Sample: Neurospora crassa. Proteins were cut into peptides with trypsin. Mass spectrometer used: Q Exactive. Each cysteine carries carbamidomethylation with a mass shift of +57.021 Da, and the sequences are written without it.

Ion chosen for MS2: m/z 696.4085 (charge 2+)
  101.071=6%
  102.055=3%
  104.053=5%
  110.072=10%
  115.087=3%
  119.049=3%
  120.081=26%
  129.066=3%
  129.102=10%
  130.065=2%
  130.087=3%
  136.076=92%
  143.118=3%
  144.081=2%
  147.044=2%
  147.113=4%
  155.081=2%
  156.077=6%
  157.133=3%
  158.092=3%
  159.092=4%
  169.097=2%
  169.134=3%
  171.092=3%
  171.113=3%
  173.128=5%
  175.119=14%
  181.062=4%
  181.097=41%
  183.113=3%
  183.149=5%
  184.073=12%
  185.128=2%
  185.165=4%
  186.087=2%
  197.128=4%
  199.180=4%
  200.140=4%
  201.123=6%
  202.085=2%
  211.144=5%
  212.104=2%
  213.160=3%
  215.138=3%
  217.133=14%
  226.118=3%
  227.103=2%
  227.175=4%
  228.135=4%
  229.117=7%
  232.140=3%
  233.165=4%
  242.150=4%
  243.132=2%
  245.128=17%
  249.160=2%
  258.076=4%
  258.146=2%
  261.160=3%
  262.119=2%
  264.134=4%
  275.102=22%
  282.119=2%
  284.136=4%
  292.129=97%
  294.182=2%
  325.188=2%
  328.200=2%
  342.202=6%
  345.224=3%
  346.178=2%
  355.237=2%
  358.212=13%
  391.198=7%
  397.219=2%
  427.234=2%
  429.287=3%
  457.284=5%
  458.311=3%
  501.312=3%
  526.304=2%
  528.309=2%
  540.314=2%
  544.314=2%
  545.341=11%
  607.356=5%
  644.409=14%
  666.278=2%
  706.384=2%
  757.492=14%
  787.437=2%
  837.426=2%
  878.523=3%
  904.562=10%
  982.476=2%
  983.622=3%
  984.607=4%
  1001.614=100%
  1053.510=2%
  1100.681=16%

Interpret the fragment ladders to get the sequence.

Precursor m/z 696.4085 at 2+ works out to 1390.802 Da neutral mass.

y ions in order from the C-terminus, measured from water plus a proton (19.018):
y1 175.119: +156.101 = R
y3 345.224: +170.105 = a mass that would fit A + V, or G + L/I
y4 458.311: +113.087 = L/I
y5 545.341: +87.030 = S
y6 644.409: +99.068 = V
y7 757.492: +113.083 = L/I
y8 904.562: +147.070 = F
y9 1001.614: +97.052 = P
y10 1100.681: +99.067 = V
Step from the last y ion to MH+: 291.13 = a mass that would fit Q + Y

From the N-terminus, the b series, with one proton (1.007) as its origin:
b2 292.129: +291.122 = a mass that would fit Q + Y
b3 391.198: +99.069 = V

Putting the steps together: [291.122]VPFLVSL[170.105]R. This is not a full sequence. Each L may be isoleucine.

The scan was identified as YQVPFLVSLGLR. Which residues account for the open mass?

YQ accounts for the 291.122 gap (calc. 291.122).
GL accounts for the 170.105 gap (calc. 170.106).
Calculated mass 1390.797 Da; observed 1390.802 Da.

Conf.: 99%
Peak annotations: imm. Q at 101.071, imm. F at 120.081, imm. Y at 136.076, internal LG-CO at 143.118, y_1-NH3 at 158.092, internal VP-CO at 169.134, internal LG at 171.113, internal SL-CO at 173.128, y_1 at 175.119, internal SL-H2O at 183.113, internal LV-CO at 185.165, internal VP at 197.128, internal QV-CO at 200.140, internal SL at 201.123, internal LV at 213.160, internal PF-CO at 217.133, internal QV at 228.135, internal FL-CO at 233.165, internal PF at 245.128, internal SLG at 258.146, internal FL at 261.160, a_2 at 264.134, b_2-NH3 at 275.102, b_2 at 292.129, internal QVP at 325.188, y_3-NH3 at 328.200, y_3 at 345.224, internal PFL at 358.212, b_3 at 391.198, internal VPFL at 457.284, y_4 at 458.311, y_9++ at 501.312, y_5-NH3 at 528.309, internal PFLVS at 544.314, y_5 at 545.341, y_6 at 644.409, y_7 at 757.492, y_8 at 904.562, y_9 at 1001.614, y_10 at 1100.681